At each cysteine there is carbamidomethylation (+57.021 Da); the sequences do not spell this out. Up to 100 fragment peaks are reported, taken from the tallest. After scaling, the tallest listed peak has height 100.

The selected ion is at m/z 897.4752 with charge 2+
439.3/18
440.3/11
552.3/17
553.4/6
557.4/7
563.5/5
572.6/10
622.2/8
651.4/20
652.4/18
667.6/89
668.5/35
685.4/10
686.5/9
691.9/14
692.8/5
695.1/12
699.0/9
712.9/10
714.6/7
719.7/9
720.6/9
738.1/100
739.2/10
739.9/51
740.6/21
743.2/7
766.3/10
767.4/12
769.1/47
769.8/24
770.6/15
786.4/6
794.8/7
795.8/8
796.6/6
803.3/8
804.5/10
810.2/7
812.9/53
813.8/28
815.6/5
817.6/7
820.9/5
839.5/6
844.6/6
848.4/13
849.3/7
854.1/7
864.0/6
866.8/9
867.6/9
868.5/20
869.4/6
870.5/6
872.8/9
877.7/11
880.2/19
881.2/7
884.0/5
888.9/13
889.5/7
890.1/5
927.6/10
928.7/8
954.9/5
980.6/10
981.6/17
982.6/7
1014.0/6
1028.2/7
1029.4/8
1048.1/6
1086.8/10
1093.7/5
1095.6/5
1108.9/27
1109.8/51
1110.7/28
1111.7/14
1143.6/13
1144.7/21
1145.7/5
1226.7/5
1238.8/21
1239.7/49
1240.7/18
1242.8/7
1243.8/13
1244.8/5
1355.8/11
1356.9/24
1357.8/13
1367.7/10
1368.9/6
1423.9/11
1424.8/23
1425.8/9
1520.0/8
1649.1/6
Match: VASLGKEELTDVIYEK - 0.99
Mods: none | Formula: C80H132N18O28 | Monoisotopic mass: 1792.9458 Da | Error: -5.6 ppm | Explained intensity: 34% | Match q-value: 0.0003 | From protein: 1,4-dihydroxy-2-naphthoyl-CoA synthase (CHLRE_02g114250v5, A0A2K3E365) | Location: 88-103 | Measured neutral mass: 1792.936 Da | Residues whose order the peaks leave open: V1-A2, G5-K6, Y14-K16
Annotation:
ion	m/z
b7-H2O	667.6
y14 2+	812.9
y9	1109.8
y13 2+	769.1
b7-H2O isotope	668.5
y9 isotope	1110.7
y10	1238.8
y5	651.4
y3	439.3
y4	552.3
parent-H2O 2+	888.9
b11	1143.6
y12	1423.9
b13	1355.8
y8	980.6
b11 2+	572.6
b9	927.6
y6	766.3
b7	685.4
b12	1242.8
a8	786.4
y4 isotope	553.4

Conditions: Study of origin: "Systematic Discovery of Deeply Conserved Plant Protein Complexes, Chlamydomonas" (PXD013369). The sample comes from Chlamydomonas reinhardtii. Conditions of this sample: run type: fraction series; strain: UTEX 2337 (cell wall-less); material: whole cells; extract: nuclear extract (CelLytic PN kit); method: size exclusion fractionation (BioSep-SEC-s4000), Orbitrap Fusion; fraction: 34. Protease: trypsin. MS2 resolution: low (0.5 m/z tolerance).